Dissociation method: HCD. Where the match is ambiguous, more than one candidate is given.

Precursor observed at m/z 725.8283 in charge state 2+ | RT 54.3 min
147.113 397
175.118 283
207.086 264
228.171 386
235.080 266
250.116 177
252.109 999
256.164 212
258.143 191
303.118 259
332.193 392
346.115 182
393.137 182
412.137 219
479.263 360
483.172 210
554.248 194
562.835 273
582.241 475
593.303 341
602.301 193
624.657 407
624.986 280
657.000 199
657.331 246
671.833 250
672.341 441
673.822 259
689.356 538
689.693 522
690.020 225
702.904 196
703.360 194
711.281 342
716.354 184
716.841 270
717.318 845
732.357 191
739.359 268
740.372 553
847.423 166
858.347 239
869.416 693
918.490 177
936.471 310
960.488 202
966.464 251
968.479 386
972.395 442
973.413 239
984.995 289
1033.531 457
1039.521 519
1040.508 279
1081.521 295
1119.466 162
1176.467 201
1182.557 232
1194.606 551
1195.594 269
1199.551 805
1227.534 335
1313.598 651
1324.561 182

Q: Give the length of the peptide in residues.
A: Length: 12 residues.

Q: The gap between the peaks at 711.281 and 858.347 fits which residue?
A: The difference is 147.066, which corresponds to phenylalanine (F), residue mass 147.068.

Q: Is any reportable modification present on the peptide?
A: Yes (carbamidomethylation on C3).

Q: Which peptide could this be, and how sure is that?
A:
  HNC(cam)AVEFNFGQK: 99%

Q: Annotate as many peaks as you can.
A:
- y1, 147.113
- b2-17, 235.080
- b2, 252.109
- y2-17, 258.143
- y3, 332.193
- int. NC(cam)A, 346.115
- b3, 412.137
- y4, 479.263
- b4, 483.172
- a5, 554.248
- b5, 582.241
- y5, 593.303
- b6, 711.281
- precursor-17^2, 717.318
- y6, 740.372
- b7, 858.347
- y7, 869.416
- y8, 968.479
- b8, 972.395
- y9, 1039.521
- b9, 1119.466
- b10, 1176.467
- y10, 1199.551
- y11, 1313.598

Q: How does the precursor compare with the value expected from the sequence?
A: The calculated m/z comes out at 725.8302, for an error of -2.7 ppm.

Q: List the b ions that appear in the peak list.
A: b2, b3, b4, b5, b6, b7, b8, b9 and b10.